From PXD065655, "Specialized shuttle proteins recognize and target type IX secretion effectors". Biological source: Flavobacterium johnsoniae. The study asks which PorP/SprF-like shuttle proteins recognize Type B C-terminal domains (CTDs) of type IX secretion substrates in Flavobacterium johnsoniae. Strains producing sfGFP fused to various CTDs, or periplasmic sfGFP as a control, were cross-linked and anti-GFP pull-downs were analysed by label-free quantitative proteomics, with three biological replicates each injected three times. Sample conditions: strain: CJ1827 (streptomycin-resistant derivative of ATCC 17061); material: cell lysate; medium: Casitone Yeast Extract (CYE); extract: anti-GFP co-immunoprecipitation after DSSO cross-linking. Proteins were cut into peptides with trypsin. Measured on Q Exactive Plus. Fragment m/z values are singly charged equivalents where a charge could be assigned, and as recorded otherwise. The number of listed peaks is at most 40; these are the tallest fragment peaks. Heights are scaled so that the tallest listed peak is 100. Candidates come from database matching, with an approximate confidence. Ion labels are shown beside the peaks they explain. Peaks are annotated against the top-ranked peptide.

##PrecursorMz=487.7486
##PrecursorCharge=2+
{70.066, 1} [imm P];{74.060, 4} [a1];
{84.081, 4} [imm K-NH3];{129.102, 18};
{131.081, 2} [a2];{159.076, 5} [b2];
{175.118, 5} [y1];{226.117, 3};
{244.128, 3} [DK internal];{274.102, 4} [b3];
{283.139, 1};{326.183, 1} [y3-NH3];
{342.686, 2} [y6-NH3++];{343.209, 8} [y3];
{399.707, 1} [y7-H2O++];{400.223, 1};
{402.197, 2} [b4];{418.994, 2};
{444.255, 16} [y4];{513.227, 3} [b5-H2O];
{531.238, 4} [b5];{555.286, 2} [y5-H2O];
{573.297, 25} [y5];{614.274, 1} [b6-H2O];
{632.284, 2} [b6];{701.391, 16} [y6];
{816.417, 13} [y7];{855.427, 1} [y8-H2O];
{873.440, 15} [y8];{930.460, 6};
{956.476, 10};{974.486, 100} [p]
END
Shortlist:
- TGDKETPAR | secure, 99%
Cleavages seen: 7 of 8
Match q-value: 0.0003
Order not shown by the fragments: P7-A8